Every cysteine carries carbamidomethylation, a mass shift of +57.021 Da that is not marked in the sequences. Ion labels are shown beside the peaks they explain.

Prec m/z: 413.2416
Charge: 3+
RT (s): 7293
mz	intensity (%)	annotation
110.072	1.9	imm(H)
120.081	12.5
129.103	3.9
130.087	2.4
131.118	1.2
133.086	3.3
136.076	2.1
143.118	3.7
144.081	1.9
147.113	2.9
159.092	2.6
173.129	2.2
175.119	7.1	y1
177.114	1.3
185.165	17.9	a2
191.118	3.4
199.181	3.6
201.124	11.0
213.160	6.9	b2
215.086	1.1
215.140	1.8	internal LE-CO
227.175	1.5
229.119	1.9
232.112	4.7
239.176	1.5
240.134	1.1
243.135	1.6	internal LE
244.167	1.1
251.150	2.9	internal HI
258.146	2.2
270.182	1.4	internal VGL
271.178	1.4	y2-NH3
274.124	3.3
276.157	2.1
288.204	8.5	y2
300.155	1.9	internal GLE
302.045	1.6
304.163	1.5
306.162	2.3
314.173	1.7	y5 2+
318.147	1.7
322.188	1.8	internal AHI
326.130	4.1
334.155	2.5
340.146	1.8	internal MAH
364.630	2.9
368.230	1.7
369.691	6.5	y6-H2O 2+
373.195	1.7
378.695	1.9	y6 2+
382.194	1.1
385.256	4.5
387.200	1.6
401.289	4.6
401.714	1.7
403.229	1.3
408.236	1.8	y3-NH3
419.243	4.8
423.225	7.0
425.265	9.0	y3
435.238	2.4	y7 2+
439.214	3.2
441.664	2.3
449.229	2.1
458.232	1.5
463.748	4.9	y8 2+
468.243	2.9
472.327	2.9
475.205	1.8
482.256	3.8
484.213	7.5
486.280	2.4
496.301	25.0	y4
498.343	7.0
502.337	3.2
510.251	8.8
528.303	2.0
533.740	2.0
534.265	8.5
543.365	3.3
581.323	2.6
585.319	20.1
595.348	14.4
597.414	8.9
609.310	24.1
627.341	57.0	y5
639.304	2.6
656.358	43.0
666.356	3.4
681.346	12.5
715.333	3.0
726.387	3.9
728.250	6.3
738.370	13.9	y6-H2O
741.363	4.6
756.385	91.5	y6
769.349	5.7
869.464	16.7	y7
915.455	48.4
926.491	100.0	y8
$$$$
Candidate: LVVGLEMAHIR, 0.99
Chemical formula: C55H96N16O14S
Error: +1.4 ppm
Bonds covered: 9 of 10
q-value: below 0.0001
Observed mass: 1236.703 Da
Order not shown by the fragments: L1-V2

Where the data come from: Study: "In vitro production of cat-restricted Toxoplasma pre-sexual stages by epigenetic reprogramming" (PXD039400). The study's record names Homo sapiens and Toxoplasma gondii RH. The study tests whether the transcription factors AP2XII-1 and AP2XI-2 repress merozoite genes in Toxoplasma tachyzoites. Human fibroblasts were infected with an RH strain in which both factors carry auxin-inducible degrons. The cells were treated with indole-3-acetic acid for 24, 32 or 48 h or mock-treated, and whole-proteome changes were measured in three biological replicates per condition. Sample conditions: strain: RH AP2XII-1 mAID / AP2XI-2 mAID; material: infected human foreskin fibroblast cells; genotype: AP2XII-1 and AP2XI-2 conditional double knockdown (auxin-inducible degron); treatment: indole-3-acetic acid (AP2 depletion); time: 48 h; medium: DMEM with 10% fetal bovine serum. Peptides were produced with trypsin as the protease. The measurements were made on Q Exactive HF.